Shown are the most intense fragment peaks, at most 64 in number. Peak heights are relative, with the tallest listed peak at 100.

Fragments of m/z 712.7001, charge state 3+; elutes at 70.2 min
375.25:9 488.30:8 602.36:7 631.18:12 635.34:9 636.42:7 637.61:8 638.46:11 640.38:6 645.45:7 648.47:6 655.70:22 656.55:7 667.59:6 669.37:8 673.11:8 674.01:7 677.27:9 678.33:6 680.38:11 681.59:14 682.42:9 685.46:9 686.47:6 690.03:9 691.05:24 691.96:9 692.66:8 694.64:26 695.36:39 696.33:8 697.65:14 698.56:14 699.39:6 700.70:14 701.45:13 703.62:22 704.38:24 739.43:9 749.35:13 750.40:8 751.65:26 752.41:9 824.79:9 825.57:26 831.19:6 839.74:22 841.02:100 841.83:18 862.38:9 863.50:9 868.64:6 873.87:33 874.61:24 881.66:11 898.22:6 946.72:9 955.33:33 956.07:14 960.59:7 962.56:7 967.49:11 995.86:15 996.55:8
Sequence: NIFIFPNNSNIIM(ox)AANQAK (almost certain)
Elemental formula: C95H150N26O28S | Monoisotopic mass: 2135.0834 Da | Mass error: -2.3 ppm | Matched intensity: 18% | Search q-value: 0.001 | Protein match: Phosphatase (CD630_25610, Q182P9) | Residues: 380-398 | Precursor neutral mass: 2135.078 Da
Fragment ions: 955.33 = y17++, 751.65 = y14++, 694.64 = b12++, 749.35 = y7+, 881.66 = y16++, 375.25 = b3+, 635.34 = b5+, 862.38 = y8+, 488.30 = b4+ or y9++, 602.36 = y6+, 960.59 = b8+

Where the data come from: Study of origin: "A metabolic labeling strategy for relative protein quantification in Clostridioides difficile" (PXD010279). The biological material was derived from Clostridioides difficile 630. Sample conditions: strain: 630Δerm; material: cells; extract: cytosolic protein fraction; medium: brain heart infusion (BHI) complex medium; time: early stationary phase; internal standard: 15N-labelled cells grown on 15N-CDCM. The sample was digested using trypsin. Acquisition details: instrument LTQ Orbitrap Velos, fragmentation CID. Fragment masses are of low resolution, good to about 0.5 m/z.